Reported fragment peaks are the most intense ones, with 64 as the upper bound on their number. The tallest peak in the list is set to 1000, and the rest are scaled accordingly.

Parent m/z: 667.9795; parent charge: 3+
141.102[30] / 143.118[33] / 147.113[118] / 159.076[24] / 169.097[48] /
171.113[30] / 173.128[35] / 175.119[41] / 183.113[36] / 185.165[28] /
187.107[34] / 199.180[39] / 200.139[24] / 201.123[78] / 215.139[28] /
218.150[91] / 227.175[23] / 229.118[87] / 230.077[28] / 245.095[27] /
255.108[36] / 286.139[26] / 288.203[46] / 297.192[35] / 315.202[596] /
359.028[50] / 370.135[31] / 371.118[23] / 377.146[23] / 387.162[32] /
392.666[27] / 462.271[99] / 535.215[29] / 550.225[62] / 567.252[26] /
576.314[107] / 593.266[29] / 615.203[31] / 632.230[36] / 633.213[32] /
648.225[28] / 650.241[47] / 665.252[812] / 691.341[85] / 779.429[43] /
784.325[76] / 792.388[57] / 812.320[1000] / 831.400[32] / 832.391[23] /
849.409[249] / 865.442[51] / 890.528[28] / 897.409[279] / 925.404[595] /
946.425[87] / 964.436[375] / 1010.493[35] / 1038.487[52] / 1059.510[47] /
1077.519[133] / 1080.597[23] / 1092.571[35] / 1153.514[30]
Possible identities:
1. DRDYDFIIDGTDNFPAK [secure]
Modified residues: none | Molecular formula: C89H128N22O31 | Theoretical neutral mass: 2000.9116 Da | Bonds covered: 14 of 16 | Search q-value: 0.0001 | Taxon: Acetivibrio thermocellus | Observed mass: 2000.917 Da
Peaks accounted for:
- 141.10: int. PA-CO
- 147.11: y1
- 159.08: int. GT
- 169.10: int. PA
- 199.18: int. II-CO
- 200.14: y2-H2O
- 201.12: y2-NH3
- 218.15: y2
- 227.18: int. II
- 229.12: int. ID
- 230.08: int. DN
- 255.11: b2-NH3
- 286.14: int. IDG
- 297.19: y3-H2O
- 315.20: y3
- 370.14: b3-NH3
- 377.15: int. DNF
- 387.16: b3
- 462.27: y4
- 550.23: b4
- 576.31: y5
- 648.23: b5-NH3
- 665.25: b5
- 691.34: y6
- 784.33: a6
- 792.39: y7
- 812.32: b6
- 831.40: y8-H2O
- 849.41: y8
- 897.41: a7
- 925.40: b7
- 946.43: y9-H2O
- 964.44: y9
- 1010.49: a8
- 1038.49: b8
- 1059.51: y10-H2O
- 1077.52: y10
- 1153.51: b9

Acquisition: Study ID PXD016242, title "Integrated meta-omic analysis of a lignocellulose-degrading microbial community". Proteolytic enzyme: trypsin. Which instrument and fragmentation? Q Exactive and HCD.